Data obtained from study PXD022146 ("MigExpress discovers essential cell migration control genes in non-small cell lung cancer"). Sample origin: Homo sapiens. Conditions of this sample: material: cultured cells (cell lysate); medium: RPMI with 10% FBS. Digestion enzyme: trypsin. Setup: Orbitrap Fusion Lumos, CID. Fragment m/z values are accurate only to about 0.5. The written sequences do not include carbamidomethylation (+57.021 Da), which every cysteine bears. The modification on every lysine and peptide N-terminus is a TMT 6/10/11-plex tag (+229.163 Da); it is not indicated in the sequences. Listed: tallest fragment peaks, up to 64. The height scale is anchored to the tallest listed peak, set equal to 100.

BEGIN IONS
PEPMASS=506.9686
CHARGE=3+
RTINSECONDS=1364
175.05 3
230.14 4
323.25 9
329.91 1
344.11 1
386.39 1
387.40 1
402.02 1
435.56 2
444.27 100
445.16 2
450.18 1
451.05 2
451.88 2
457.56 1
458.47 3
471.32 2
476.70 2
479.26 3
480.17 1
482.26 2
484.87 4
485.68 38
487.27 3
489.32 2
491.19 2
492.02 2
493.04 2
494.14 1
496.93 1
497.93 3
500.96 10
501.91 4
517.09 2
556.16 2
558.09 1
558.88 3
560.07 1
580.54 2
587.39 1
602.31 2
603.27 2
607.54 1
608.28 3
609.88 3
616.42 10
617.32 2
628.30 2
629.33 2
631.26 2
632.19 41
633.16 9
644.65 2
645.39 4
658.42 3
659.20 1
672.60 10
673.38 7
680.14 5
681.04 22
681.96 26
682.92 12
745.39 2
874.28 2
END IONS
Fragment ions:
y1	175.05
y3	645.39
y3 2+	323.25
y5 2+	444.27
y8 2+	609.88
b3	517.09
b4	632.19
b6	874.28
b7 2+	616.42
b8 2+	672.60
precursor-H2O 3+	500.96
b4 isotope	633.16
Putative peptide: ASEDLEKLR
Estimated probability: 0.99
Chemical formula: C60[13C]8H117N15[15N]2O21; Monoisotopic mass: 1517.8819 Da; Intensity explained: 50%; Cleavages seen: 6 of 8; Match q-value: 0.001; Observed mass: 1517.884 Da; Residues the ladder does not order: S2-E3, L5-E6